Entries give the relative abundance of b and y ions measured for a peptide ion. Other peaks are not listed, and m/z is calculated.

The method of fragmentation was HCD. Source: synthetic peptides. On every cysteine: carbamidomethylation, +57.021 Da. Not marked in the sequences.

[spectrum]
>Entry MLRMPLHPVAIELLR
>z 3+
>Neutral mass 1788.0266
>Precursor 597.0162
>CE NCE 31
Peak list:
175.119(130) (y1);201.120(30) (b3++);245.132(10) (b2);288.203(40) (y2);315.167(40) (b5++)
371.709(20) (b6++);401.233(30) (b3);401.287(80) (y3);440.238(729) (b7++);455.790(999) (y8++)
488.765(120) (b8++);530.330(130) (y4);532.273(40) (b4);538.299(170) (b9++);573.817(120) (b10++)
630.359(40) (b11++);643.414(230) (y5);694.881(110) (b12++);714.451(959) (y6);742.410(669) (b6)
751.423(50) (b13++);813.519(320) (y7);879.469(989) (b7);910.572(939) (y8)

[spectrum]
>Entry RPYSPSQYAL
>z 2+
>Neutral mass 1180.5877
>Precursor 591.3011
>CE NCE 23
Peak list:
132.102(110) (y1);203.139(260) (y2);254.161(30) (b2);366.202(70) (y3);408.704(130) (b7++)
417.224(30) (b3);490.235(749) (b8++);504.257(70) (b4);525.754(999) (b9++);678.346(40) (y6)
688.341(60) (b6);816.400(629) (b7);979.463(460) (b8);1050.500(210) (b9)

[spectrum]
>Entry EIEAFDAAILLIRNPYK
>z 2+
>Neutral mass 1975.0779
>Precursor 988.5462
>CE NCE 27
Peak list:
147.113(150) (y1);243.134(150) (b2);372.177(320) (b3);407.229(370) (y3);443.214(310) (b4)
521.272(320) (y4);636.395(320) (y11++);677.373(819) (y5);693.909(70) (y12++);705.309(180) (b6)
767.443(110) (y13++);776.346(200) (b7);790.457(529) (y6);802.962(350) (y14++);847.383(400) (b8)
867.483(519) (y15++);903.541(629) (y7);924.025(180) (y16++);1016.625(999) (y8);1073.551(200) (b10)
1129.709(669) (y9);1186.635(110) (b11);1200.746(579) (y10);1271.783(569) (y11);1386.810(470) (y12)
1455.821(230) (b13);1533.879(340) (y13);1569.864(270) (b14);1604.916(140) (y14);1733.958(120) (y15)
1829.980(70) (b16)

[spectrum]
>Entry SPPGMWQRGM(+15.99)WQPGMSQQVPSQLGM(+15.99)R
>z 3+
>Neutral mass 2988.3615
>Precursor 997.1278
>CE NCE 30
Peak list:
175.119(40) (y1);185.092(210) (b2);282.145(40) (b3);339.166(40) (b4);379.176(50) (y3)
402.705(60) (y7++);470.207(50) (b5);492.260(40) (y4);656.286(40) (b6);689.334(40) (y12++)
707.350(40) (y6);729.824(200) (b12++);766.371(310) (y14++);804.403(869) (y7);806.861(50) (b14++)
872.381(60) (b15++);903.472(170) (y8);915.897(30) (b16++);940.446(40) (b8);979.927(40) (b17++)
997.467(999) (b9);1031.530(130) (y9);1043.956(50) (b18++);1093.490(50) (b19++);1144.503(40) (b10)
1159.589(60) (y10);1246.621(130) (y11);1260.588(20) (y21++);1330.582(100) (b11);1354.619(20) (y23++)
1377.661(20) (y12);1434.683(30) (y13);1458.641(210) (b12);1531.736(130) (y14)

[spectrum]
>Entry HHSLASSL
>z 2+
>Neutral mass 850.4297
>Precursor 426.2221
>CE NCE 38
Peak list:
110.071(999) (imm H);132.102(290) (y1);219.134(180) (y2);238.124(30) (b4++);273.643(20) (b5++)
275.125(400) (b2);362.157(120) (b3);475.241(100) (b4);546.278(60) (b5);633.310(20) (b6)

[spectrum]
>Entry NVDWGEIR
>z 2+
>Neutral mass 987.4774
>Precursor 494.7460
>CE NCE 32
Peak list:
175.119(120) (y1);214.119(210) (b2);288.203(180) (y2);329.146(80) (b3);417.246(20) (y3)
474.267(230) (y4);660.346(519) (y5);775.373(999) (y6);874.442(30) (y7)

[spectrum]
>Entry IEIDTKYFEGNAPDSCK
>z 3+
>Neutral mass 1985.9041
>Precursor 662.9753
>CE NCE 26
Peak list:
147.113(50) (y1);243.134(789) (b2);303.631(160) (y5++);307.143(40) (y2);339.150(20) (y6++)
356.218(40) (b3);394.175(110) (y3);471.245(20) (b4);509.202(50) (y4);562.737(10) (y10++)
572.293(10) (b5);606.255(609) (y5);655.817(20) (b11++);677.292(120) (y6);691.335(50) (b12++)
708.317(70) (y12++);758.840(270) (y13++);791.335(60) (y7);816.354(300) (y14++);848.357(180) (y8)
872.896(999) (y15++);937.417(340) (y16++);977.399(80) (y9);1010.519(20) (b8);1124.468(110) (y10)
1139.562(60) (b9);1196.583(30) (b10);1287.531(140) (y11);1381.663(20) (b12)

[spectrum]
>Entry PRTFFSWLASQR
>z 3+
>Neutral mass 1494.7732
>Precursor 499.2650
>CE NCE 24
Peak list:
175.119(30) (y1);231.127(20) (y4++);287.669(90) (y5++);303.178(20) (y2);368.692(30) (b6++)
380.709(30) (y6++);390.210(280) (y3);461.247(999) (y4);461.732(170) (b7++);502.277(40) (b4)
518.274(50) (b8++);553.793(20) (b9++);574.331(430) (y5);649.346(120) (b5);736.378(270) (b6)
760.410(70) (y6);847.442(30) (y7);922.457(430) (b7);1035.541(30) (b8)

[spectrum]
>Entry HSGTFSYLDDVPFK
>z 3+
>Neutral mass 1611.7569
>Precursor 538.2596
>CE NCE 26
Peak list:
147.113(40) (y1);225.098(30) (b2);294.181(40) (y2);309.138(40) (b6++);383.167(70) (b4)
390.669(20) (b7++);391.234(529) (y3);417.224(90) (y7++);447.211(10) (b8++);490.302(160) (y4)
498.755(30) (y8++);530.236(170) (b5);605.329(190) (y5);617.268(440) (b6);720.356(999) (y6)
780.331(549) (b7);833.440(500) (y7);893.415(20) (b8);996.504(90) (y8);1083.536(20) (y9)
1123.469(50) (b10)

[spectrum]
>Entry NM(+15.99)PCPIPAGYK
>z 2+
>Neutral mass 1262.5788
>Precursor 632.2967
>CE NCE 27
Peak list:
147.113(10) (y1);262.086(529) (b2);359.138(10) (b3);367.198(20) (y3);453.231(30) (y8++)
501.758(330) (y9++);519.169(20) (b4);535.287(260) (y5);575.275(50) (y10++);729.306(20) (b6)
745.424(320) (y7);905.455(40) (y8);1002.508(999) (y9)

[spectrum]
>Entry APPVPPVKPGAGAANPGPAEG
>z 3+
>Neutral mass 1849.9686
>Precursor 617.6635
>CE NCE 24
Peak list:
169.097(428) (b2);205.082(143) (y2);266.150(190) (b3);365.218(619) (b4);373.172(333) (y4)
527.246(714) (y6);570.332(95) (b13++);662.872(666) (b15++);739.909(999) (b17++);743.886(238) (y17++)
823.954(285) (b19++)

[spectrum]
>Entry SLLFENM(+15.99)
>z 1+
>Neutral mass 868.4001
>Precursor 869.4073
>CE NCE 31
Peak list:
166.053(290) (y1);201.123(529) (b2);280.096(999) (y2);314.207(709) (b3);409.139(200) (y3)
461.276(100) (b4);556.207(270) (y4);590.318(70) (b5);669.291(70) (y5)

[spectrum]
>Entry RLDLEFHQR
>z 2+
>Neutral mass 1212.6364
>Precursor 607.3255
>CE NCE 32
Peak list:
175.119(769) (y1);270.192(110) (b2);303.178(170) (y2);385.219(999) (b3);440.236(100) (y3)
456.240(150) (b7++);498.303(140) (b4);520.270(290) (b8++);529.275(90) (y8++);587.305(330) (y4)
627.346(250) (b5);716.347(100) (y5);774.414(270) (b6);829.432(989) (y6);911.473(330) (b7)
944.458(270) (y7);1039.532(320) (b8);1057.542(410) (y8)